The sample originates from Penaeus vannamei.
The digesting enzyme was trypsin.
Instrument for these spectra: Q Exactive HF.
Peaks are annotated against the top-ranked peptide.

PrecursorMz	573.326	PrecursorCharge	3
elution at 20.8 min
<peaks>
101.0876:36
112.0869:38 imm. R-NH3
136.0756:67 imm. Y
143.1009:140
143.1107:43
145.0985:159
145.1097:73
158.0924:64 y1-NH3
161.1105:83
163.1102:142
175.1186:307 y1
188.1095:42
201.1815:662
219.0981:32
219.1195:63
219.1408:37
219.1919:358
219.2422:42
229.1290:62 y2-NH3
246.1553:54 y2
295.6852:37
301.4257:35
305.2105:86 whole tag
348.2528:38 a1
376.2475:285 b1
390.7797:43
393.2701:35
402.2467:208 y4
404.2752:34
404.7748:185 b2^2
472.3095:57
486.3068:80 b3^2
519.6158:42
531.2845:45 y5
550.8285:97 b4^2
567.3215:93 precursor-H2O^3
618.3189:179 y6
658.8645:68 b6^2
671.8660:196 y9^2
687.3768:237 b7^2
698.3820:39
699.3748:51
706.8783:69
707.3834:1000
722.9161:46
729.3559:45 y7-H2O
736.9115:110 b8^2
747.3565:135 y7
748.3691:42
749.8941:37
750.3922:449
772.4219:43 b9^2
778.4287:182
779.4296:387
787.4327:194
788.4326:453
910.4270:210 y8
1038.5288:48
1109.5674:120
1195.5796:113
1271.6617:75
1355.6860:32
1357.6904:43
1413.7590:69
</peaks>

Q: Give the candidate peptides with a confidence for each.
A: [+304.2054]-AK[+304.2054]YESEGVAR
Conf.: 99%
Alternatives: none found

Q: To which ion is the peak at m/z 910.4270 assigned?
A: m/z 910.4270: y8, the last 8 residues (YESEGVAR), charge 1+.